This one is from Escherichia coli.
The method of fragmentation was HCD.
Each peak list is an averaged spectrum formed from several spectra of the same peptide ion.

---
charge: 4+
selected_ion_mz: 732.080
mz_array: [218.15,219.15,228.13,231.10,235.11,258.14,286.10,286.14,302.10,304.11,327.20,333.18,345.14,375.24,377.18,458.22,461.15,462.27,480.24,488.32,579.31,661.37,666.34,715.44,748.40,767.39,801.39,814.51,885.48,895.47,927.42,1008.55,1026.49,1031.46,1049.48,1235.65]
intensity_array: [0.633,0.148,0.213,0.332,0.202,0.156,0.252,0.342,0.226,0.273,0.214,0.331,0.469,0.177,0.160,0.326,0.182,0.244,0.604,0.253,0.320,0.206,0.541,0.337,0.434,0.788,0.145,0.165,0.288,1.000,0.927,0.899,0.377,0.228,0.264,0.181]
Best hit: GVLGYTEDDVVSTDFN(+0.98)GEVC(+57.02)TSVFDAK
Confidence: 0.90
Matched intensity: 54% | From protein: Glyceraldehyde-3-phosphate dehydrogenase A (gapA, P0A9B2) | Residues: 270-296 | Order not fixed by the main ion series: G1-G4, Y5-V10, V11-E18, A26-K27
Fragment matches: 218.15 (y2), 219.15 (y2 iso1), 231.10 (int(TE)), 286.10 (int(STD-H2O)), 286.14 (int(GEV)), 302.10 (int(N(+0.98)GE)), 304.11 (int(STD)), 327.20 (b4), 333.18 (y3), 461.15 (int(TEDD)), 480.24 (y4), 579.31 (y5), 666.34 (y6), 767.39 (y7), 927.42 (y8), 1026.49 (y9), 1031.46 (b10-H2O), 1049.48 (b10)